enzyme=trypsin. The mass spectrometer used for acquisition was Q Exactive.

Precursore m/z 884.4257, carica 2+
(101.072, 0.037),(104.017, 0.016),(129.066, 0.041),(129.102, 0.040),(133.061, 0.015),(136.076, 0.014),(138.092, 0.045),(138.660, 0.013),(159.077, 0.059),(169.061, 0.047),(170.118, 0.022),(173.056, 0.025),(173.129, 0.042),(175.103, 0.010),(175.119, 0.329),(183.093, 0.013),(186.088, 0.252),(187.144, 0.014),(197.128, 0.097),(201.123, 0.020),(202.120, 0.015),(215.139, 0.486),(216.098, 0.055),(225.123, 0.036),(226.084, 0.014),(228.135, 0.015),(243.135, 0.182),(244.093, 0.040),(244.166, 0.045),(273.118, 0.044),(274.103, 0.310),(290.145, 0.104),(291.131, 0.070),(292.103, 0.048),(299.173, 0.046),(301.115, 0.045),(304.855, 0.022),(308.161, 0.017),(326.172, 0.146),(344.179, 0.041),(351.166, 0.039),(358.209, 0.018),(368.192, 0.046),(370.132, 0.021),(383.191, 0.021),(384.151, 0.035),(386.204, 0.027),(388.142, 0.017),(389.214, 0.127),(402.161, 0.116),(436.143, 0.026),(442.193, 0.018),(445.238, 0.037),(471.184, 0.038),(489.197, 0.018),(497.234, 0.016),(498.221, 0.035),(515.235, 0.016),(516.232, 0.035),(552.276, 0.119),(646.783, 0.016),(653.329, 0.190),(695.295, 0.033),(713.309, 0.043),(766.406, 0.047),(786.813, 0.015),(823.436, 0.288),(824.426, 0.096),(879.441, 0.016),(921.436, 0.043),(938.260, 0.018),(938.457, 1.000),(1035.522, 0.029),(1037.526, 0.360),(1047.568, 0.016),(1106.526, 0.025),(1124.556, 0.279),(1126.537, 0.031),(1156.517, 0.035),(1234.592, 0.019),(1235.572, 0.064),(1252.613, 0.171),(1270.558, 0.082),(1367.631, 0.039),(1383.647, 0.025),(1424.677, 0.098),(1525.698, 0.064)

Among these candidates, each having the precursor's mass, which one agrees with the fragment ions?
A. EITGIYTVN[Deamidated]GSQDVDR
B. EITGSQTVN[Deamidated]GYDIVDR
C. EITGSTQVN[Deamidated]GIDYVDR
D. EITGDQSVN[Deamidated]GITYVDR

D - EITGDQSVN[Deamidated]GITYVDR. Matched b and y ion counts: 8 for A, 8 for B, 9 for C and 17 for D.

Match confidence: 0.98
Annotated peaks:
938.457  y8
215.139  a2
1037.526  y9
175.119  y1
274.103  internal TGD
823.436  y7
1124.556  y10
653.329  y5
243.135  b2
1252.613  y11
326.172  b3-H2O
389.214  y3
552.276  y4
402.161  internal TGDQ
290.145  y2
1424.677  y13
1525.698  y14
1235.572  y11-NH3
159.077  internal TG
216.098  internal QS
766.406  y6
301.115  internal GDQ
273.118  y2-NH3
713.309  b7-H2O
921.436  y8-NH3
344.179  b3
244.093  internal DQ
1367.631  y12
101.072  Q immonium
225.123  b2-H2O
498.221  b5-H2O
516.232  b5
1106.526  y10-H2O
173.056  internal GD
383.191  b4-H2O
1234.592  y11-H2O
136.076  Y immonium